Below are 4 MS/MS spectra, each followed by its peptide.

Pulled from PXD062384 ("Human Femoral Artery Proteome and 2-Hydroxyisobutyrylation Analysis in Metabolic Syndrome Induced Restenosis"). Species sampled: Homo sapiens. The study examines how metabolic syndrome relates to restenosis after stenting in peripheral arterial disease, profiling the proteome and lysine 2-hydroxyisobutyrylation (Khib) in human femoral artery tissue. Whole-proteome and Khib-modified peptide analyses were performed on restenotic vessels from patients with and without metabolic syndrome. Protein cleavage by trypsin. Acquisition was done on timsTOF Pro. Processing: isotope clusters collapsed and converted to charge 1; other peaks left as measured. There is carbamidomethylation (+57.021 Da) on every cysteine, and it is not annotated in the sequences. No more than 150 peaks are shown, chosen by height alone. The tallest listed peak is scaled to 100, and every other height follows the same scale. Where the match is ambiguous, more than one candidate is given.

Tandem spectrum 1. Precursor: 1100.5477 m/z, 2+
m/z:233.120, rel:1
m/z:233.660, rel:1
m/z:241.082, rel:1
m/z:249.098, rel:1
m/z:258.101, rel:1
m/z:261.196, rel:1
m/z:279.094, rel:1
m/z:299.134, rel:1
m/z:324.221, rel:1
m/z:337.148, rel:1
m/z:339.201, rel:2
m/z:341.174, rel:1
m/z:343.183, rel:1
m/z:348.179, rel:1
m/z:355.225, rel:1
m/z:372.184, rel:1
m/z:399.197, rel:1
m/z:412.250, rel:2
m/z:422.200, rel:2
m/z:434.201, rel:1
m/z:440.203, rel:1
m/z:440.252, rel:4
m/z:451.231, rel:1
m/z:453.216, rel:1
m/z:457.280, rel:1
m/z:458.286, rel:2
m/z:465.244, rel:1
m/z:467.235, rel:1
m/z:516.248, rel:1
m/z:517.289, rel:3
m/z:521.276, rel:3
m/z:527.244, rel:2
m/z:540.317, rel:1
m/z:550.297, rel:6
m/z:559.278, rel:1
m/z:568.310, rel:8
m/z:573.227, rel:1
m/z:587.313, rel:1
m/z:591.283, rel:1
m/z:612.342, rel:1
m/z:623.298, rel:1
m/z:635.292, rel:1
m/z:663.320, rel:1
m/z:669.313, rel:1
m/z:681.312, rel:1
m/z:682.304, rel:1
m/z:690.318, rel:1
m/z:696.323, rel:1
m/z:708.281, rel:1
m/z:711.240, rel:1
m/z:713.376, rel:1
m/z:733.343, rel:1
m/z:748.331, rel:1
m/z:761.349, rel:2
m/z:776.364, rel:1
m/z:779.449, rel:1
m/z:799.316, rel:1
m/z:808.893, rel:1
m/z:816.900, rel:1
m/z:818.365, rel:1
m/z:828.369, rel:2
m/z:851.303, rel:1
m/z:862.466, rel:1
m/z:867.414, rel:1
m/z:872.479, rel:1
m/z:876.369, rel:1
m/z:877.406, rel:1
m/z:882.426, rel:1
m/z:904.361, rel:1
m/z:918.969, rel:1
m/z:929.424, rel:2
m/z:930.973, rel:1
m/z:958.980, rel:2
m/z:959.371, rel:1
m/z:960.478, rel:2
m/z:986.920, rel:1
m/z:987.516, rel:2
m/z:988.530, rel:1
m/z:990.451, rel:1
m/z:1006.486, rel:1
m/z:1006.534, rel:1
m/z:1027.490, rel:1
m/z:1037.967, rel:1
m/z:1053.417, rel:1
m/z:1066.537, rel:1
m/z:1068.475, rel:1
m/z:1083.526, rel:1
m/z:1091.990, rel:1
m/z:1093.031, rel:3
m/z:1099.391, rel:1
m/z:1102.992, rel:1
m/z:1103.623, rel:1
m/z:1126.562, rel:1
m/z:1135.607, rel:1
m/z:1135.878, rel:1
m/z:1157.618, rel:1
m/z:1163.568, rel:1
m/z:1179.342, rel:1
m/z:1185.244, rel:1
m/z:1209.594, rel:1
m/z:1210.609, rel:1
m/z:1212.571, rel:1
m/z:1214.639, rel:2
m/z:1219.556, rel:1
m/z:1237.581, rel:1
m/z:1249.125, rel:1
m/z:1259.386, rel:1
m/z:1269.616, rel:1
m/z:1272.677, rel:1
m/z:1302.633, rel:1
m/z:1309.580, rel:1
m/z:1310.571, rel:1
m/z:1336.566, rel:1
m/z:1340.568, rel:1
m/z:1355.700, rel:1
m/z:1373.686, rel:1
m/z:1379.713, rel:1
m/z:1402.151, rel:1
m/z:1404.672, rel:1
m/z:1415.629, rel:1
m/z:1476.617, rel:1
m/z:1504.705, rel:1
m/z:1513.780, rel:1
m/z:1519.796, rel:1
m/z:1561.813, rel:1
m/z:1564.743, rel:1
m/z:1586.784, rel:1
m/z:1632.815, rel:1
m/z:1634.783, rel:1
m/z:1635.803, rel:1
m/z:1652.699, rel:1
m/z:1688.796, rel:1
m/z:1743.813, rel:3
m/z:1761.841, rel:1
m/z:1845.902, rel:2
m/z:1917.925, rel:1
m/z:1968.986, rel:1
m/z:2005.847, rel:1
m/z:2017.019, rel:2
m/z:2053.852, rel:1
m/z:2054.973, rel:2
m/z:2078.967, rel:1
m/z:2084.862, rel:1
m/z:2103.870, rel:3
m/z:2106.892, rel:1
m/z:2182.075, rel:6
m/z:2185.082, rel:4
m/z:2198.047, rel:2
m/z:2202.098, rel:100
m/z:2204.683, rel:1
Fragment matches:
- 422.200: y4
- 440.252: b5
- 521.276: y5
- 540.317: a6
- 550.297: b6-H2O
- 568.310: b6
- 681.312: y6
- 816.900: y14++
- 828.369: y7
- 929.424: y8
- 958.980: y17++
- 1027.490: b19++
- 1309.580: y11
- 1355.700: b13-NH3
- 1519.796: b14
- 1632.815: y14
- 1743.813: y15-NH3
- 1761.841: b16-NH3
Peptide candidates:
1. SPVGVQPILNEHTFCVGMSK 0.90
Precursor error: -0.4 ppm | From protein: Haptoglobin-related protein (HPR, P00739)

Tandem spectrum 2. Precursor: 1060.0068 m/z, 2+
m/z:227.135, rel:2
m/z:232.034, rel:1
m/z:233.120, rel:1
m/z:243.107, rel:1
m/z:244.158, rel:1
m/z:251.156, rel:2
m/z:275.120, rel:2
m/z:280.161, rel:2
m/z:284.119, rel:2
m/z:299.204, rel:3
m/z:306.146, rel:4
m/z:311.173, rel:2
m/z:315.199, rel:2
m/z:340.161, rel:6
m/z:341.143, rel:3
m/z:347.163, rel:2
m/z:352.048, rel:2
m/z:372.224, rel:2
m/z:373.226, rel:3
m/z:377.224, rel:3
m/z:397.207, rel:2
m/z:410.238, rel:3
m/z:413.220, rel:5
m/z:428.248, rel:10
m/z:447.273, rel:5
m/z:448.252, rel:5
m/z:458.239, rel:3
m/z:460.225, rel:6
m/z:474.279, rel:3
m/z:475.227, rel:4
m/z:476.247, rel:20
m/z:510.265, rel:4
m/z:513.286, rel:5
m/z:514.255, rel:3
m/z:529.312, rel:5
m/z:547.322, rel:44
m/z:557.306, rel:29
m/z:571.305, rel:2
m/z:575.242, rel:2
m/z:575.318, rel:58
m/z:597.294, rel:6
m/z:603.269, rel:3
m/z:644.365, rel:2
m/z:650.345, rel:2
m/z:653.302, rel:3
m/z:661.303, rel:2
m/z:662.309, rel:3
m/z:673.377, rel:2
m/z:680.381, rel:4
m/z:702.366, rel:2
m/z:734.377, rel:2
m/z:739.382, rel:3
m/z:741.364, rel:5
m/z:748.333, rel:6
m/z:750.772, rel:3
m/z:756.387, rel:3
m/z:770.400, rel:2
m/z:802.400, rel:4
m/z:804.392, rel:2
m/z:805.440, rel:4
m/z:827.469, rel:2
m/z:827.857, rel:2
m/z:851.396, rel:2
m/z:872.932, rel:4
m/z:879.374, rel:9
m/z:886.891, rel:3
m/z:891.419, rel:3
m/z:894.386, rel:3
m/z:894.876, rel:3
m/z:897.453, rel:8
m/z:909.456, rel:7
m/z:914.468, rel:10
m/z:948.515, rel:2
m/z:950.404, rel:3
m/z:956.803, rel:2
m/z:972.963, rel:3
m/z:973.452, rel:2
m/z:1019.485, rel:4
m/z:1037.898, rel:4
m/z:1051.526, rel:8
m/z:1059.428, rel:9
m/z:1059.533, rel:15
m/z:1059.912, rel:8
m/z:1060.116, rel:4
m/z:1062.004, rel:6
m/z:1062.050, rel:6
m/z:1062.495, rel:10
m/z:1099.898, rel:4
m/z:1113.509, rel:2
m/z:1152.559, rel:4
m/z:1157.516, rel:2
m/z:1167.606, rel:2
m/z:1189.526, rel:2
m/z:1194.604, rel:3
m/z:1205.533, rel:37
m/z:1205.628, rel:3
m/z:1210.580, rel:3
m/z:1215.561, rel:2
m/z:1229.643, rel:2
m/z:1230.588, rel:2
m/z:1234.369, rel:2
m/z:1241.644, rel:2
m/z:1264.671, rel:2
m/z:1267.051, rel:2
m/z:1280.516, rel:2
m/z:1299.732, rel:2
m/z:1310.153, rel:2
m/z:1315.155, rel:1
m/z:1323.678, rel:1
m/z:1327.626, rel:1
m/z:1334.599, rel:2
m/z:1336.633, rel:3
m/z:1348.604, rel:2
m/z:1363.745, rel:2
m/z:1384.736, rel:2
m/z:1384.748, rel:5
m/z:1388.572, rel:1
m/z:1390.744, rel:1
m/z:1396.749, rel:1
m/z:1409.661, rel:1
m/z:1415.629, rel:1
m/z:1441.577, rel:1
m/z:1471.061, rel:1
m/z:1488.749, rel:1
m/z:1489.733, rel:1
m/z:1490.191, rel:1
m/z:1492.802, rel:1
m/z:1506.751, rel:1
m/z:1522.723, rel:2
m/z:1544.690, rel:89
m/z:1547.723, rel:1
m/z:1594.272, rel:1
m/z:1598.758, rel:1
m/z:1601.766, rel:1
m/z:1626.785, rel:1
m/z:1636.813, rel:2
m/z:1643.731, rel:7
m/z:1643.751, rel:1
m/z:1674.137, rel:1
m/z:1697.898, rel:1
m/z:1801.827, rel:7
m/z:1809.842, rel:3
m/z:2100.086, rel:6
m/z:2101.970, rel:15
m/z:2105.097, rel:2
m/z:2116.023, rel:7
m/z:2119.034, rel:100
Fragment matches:
- 243.107: int(NQ)
- 306.146: int(FTG)
- 311.173: int(VPN)
- 340.161: int(PNQ)
- 347.163: y3
- 448.252: a5
- 458.239: b5-H2O
- 475.227: y4
- 476.247: b5
- 547.322: a6
- 557.306: b6-H2O
- 575.318: b6
- 603.269: y11++
- 661.303: y5
- 748.333: y6
- 879.374: y7
- 897.453: b9-NH3
- 914.468: b9
- 950.404: y8
- 1152.559: b12-NH3
- 1205.533: y11
- 1544.690: y14
- 1626.785: b16-H2O
- 1643.731: y15
- 1801.827: y17
Peptide candidates:
1. GLFTGVPNQPSAAMSWQDGR 0.99
Precursor error: +1.8 ppm | From protein: Matrix metalloproteinase-19 (MMP19, Q99542)

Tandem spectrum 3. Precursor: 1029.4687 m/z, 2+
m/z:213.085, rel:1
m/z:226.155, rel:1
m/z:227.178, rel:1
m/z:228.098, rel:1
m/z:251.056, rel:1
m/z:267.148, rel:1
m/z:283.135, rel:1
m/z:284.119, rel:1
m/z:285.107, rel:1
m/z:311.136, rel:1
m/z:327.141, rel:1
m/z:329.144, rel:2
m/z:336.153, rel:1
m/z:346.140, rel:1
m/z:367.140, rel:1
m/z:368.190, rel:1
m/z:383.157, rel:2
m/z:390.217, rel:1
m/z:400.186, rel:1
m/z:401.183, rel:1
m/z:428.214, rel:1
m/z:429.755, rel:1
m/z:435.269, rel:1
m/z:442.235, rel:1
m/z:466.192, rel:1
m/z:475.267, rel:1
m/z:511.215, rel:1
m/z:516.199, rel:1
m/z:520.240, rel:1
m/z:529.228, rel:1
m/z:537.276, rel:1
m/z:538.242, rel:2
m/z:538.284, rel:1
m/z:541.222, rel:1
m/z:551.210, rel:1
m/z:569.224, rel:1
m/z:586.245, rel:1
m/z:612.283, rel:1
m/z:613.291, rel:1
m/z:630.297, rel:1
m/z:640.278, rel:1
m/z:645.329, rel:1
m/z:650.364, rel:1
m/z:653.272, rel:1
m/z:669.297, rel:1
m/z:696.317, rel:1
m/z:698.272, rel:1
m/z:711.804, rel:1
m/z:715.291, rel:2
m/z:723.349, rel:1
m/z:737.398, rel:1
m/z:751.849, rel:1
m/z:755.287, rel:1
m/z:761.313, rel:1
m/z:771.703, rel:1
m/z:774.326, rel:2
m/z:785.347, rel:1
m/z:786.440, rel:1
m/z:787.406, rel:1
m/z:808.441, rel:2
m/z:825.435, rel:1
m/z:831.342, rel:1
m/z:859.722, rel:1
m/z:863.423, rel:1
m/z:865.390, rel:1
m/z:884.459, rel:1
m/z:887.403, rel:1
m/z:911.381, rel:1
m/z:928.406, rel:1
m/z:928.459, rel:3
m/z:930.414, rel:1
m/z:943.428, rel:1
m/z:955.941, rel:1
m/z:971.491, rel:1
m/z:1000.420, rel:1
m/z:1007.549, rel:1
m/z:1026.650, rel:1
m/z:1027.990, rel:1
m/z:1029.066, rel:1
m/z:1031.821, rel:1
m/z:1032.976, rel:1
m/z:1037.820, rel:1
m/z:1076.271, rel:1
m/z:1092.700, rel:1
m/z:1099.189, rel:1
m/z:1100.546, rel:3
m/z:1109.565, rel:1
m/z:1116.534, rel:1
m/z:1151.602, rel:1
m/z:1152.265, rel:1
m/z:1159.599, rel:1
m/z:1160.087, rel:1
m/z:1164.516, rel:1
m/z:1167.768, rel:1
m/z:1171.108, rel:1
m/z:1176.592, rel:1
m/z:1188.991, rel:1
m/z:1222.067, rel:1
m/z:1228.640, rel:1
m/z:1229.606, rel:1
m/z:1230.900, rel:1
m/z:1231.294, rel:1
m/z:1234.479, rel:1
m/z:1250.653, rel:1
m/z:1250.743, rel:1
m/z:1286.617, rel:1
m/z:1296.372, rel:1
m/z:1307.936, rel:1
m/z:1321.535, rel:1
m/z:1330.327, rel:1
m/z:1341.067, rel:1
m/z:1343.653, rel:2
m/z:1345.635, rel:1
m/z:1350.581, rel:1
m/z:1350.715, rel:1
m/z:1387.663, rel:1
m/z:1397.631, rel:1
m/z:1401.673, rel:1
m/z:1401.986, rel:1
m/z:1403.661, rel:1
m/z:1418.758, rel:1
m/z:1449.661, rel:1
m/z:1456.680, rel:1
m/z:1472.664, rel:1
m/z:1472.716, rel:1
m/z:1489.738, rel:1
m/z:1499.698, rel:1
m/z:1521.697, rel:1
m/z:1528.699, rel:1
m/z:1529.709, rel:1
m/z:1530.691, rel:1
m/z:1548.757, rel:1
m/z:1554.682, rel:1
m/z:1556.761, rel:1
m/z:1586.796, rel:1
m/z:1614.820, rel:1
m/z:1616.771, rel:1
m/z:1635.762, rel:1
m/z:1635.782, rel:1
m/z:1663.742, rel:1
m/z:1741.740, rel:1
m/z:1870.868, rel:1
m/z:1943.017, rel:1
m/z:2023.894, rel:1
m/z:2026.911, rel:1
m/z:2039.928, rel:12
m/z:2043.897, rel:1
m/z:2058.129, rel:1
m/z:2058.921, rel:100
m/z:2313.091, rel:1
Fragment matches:
- 311.136: b3-H2O
- 329.144: b3
- 383.157: b4-NH3
- 390.217: y3
- 400.186: b4
- 511.215: b5-H2O
- 529.228: b5
- 537.276: y4
- 569.224: b6-NH3
- 586.245: b6
- 650.364: y5
- 698.272: b7-NH3
- 715.291: b7
- 737.398: y6
- 755.287: b8-NH3
- 808.441: y7
- 865.390: y15++
- 971.491: y8
- 1100.546: y9
- 1286.617: y10
- 1321.535: b12
- 1343.653: y11
- 1472.664: y12
Peptide candidates:
1. QAEAEGEGWEYASLFGWK 0.90
Precursor error: +3.0 ppm | From protein: Dysferlin (DYSF, O75923)

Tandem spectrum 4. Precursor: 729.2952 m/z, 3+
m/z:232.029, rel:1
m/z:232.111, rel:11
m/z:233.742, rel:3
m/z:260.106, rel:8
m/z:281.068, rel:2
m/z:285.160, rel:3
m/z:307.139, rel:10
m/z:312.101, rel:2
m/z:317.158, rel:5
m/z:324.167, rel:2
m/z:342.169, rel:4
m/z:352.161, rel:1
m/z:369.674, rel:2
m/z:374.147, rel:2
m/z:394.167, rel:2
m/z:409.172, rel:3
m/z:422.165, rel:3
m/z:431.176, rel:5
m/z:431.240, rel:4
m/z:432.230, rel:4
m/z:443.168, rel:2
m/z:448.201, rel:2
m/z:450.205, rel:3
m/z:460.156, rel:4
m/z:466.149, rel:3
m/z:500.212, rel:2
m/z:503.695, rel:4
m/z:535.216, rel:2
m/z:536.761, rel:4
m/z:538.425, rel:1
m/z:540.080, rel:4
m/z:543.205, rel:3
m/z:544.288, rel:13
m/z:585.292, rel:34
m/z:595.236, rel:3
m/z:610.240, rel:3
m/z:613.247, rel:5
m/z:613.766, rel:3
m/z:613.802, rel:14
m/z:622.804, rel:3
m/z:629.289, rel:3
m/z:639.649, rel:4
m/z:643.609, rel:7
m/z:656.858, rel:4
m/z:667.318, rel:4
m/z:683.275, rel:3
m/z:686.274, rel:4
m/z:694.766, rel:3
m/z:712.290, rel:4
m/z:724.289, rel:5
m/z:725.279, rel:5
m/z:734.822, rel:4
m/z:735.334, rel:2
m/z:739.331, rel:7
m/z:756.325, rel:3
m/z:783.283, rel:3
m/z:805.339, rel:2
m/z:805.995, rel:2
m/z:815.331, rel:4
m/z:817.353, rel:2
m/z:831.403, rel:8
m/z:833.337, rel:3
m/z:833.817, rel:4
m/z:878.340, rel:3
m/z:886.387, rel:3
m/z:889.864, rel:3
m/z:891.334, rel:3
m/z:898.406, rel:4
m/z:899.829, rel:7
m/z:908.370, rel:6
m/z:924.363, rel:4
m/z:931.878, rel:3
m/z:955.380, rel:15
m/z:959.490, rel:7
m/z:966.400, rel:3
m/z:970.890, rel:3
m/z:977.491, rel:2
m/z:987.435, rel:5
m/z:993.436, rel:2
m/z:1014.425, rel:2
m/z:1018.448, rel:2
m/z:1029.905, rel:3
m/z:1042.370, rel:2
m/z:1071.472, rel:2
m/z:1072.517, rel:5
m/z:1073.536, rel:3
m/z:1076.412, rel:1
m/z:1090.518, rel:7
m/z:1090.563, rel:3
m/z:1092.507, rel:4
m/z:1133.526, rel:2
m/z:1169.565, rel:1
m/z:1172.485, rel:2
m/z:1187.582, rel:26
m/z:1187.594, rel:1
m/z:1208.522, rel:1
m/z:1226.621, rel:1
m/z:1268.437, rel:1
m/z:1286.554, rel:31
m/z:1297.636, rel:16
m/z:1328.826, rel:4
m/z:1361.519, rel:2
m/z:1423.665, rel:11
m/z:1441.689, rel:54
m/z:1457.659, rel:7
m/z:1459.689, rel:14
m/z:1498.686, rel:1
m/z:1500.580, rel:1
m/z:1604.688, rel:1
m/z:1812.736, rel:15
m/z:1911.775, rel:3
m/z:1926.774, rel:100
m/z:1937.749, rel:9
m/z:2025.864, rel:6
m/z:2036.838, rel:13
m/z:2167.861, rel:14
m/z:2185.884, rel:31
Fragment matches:
- 232.111: a2
- 260.106: b2
- 307.139: y2
- 374.147: b3
- 422.165: y3
- 431.176: b4
- 878.340: y14++
- 955.380: y16-NH3++
- 1071.472: y9
- 1208.522: y10
- 1812.736: y15
- 1926.774: y16
- 2025.864: y17
Peptide candidates:
1. CVNGQCVCHEGFMGKDCK 0.90
Precursor error: +0.3 ppm | From protein: Tenascin (TNC, P24821)